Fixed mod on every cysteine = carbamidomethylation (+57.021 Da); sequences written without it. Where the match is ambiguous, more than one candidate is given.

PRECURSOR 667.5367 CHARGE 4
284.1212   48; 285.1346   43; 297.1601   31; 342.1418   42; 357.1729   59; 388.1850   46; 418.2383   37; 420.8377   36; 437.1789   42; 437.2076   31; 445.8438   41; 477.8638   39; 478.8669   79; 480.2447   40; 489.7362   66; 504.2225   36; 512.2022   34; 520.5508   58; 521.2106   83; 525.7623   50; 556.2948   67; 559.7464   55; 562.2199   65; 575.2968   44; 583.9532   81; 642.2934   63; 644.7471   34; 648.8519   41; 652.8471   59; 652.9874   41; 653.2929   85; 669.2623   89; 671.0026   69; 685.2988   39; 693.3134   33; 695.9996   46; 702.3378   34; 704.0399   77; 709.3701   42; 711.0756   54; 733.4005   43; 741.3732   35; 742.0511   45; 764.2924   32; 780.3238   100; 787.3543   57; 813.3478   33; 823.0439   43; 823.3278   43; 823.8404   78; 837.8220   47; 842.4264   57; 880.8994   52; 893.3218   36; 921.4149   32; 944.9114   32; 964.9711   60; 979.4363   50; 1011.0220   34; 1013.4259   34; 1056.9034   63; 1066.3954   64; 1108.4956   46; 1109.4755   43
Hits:
- [Acetyl]-MHYTHGCHGPNPQMFQFYMNK (fairly confident, 85%)
Modified residues: acetylation on the N-terminus | Monoisotopic mass: 2666.1076 Da | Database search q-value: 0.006 | From protein: SHSP domain-containing protein (NEF87_001540, A0ABY6HP02) | Observed mass: 2666.118 Da | Residues whose order the peaks leave open: M1-H8, P10-P12, M14-Q16, F17-K21
Labelled peaks: 780.3238 b13 2+ | 562.2199 b9 2+ | 1066.3954 b8 | 520.5508 b13 3+ | 1108.4956 y8 | 477.8638 b12 3+ | 685.2988 y5-NH3 | 702.3378 y5 | 813.3478 y6-NH3

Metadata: Sample origin: Candidatus Lokiarchaeum ossiferum. Experimental condition: material: formaldehyde-crosslinked cell lysate; treatment: anti-Lokiactin antibody pull-down; extract: immunoprecipitation, on-bead digest. The digestion used trypsin. Instrument = timsTOF HT.